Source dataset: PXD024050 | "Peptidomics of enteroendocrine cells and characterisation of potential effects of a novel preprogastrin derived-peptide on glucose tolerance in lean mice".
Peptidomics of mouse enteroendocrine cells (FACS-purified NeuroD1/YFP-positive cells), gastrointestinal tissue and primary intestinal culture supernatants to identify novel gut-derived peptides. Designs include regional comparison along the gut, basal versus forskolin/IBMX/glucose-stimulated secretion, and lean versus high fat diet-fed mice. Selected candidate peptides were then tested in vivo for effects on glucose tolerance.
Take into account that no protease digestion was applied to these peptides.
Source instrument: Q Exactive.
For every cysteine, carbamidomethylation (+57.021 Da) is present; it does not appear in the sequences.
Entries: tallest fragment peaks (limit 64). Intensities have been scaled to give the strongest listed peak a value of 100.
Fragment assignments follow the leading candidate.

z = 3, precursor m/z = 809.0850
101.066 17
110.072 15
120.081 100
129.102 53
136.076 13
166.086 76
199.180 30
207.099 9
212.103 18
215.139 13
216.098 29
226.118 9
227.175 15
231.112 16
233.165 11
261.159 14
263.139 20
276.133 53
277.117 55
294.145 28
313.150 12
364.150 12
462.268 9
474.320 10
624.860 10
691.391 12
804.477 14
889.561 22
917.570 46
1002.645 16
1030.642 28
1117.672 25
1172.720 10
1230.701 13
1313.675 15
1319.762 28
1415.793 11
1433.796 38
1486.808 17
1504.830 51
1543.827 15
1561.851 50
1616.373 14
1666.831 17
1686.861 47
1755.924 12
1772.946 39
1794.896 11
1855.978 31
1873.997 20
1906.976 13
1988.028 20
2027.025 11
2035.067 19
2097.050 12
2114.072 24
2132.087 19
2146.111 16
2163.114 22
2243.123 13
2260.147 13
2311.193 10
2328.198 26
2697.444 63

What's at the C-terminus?
F, phenylalanine.

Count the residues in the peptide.
Number of residues: 24.

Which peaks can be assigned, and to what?
m/z 120.081: immonium F
m/z 166.086: y1
m/z 277.117: y2-NH3
m/z 276.133: y2-H2O
m/z 1504.830: b15
m/z 1561.851: b16
m/z 1772.946: b18
m/z 1433.796: b14
m/z 1855.978: b19-H2O
m/z 199.180: a2
m/z 216.098: internal-NT
m/z 294.145: y2
m/z 1030.642: b10
m/z 1117.672: b11
m/z 2114.072: b22-H2O
m/z 1988.028: b20
m/z 1873.997: b19
m/z 2132.087: b22
m/z 212.103: internal-PN
m/z 1486.808: b15-H2O
m/z 1002.645: a10
m/z 227.175: b2
m/z 110.072: immonium H
m/z 1543.827: b16-H2O
m/z 804.477: b8
m/z 2243.123: b23-NH3
m/z 1230.701: b12-H2O
m/z 2260.147: b23
m/z 364.150: y3-NH3
m/z 1755.924: b18-NH3
m/z 313.150: internal-PNT
m/z 1415.793: b14-H2O
m/z 624.860: b12++
m/z 474.320: b4-H2O
m/z 226.118: internal-AGP

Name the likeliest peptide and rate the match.
ILKHTGPGILSMANAGPNTNGSQF
Certainty: firm
Alternatives: none

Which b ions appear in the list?
b2, b8, b10, b11, b12, b14, b15, b16, b18, b19, b20, b22 and b23.

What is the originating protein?
Peptidyl-prolyl cis-trans isomerase A (Ppia, P17742), residues 89 to 112.